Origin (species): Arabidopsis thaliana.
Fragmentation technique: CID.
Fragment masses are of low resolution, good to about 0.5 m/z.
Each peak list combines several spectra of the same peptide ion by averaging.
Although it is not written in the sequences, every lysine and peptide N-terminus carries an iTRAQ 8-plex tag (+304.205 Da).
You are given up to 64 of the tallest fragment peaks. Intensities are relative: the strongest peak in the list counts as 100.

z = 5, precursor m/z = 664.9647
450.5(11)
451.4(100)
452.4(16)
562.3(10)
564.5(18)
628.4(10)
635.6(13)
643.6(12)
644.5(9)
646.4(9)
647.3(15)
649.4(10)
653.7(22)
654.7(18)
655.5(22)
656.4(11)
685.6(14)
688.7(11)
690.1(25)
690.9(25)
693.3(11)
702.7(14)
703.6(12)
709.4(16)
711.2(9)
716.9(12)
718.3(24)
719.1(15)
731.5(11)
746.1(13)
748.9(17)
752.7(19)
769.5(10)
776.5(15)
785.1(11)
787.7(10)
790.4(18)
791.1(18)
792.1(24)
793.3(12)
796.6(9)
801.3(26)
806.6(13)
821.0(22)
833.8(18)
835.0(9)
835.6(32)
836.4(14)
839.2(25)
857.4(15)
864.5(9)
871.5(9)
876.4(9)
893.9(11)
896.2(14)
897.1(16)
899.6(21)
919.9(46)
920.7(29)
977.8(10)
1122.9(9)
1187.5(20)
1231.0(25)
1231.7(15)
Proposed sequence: VTGMLLEM(ox)DQTEVLHLLESPEALK 90% or VTGM(ox)LLEMDQTEVLHLLESPEALK 5%
These differ only in where the modification sits.
Molecular formula: C132[13C]14H246N34[15N]2O46S2
Share of listed intensity explained: 20%
Bond coverage: 8 of 23
Residues the ladder does not order: V1-G3, M4-L5, L6-L17, P20-E21
Fragment ions for the leading candidate: 451.4 y1, 452.4 y1 iso1, 562.3 b3, 564.5 y2, 635.6 y3, 806.6 b5, 1122.9 b17++, 1187.5 b18++, 1231.0 b19++